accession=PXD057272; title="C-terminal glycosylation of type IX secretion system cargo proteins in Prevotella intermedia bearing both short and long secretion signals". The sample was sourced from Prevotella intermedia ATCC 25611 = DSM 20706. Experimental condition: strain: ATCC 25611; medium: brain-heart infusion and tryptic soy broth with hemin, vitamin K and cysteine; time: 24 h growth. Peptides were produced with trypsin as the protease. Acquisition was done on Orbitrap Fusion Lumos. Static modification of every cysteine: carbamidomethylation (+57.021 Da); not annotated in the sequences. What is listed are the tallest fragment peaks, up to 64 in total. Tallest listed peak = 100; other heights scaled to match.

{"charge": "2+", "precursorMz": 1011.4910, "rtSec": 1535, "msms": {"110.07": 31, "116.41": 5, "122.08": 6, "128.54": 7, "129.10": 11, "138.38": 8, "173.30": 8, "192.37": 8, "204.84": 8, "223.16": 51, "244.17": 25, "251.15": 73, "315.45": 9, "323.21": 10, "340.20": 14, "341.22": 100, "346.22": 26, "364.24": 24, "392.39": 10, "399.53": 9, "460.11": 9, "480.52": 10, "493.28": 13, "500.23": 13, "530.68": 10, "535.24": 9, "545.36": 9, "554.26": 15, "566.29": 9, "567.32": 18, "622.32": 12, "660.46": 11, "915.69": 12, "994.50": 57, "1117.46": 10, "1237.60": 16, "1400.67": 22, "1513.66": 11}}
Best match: HLIEEYGNCPNKPEPPK (0.99)
Precursor error: -0.1 ppm | Matched intensity: 66% | Backbone bonds with an ion: 8 of 16 | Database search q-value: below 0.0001
Ions assigned:
imm H	110.07
y1-H2O	129.10
a2	223.16
y2	244.17
b2	251.15
y3-H2O	323.21
internal PNK	340.20
y3	341.22
b3-H2O	346.22
b3	364.24
b4	493.28
internal CPNK	500.23
internal PNKPE	566.29
y5	567.32
b5	622.32
y11	1237.60
y12	1400.67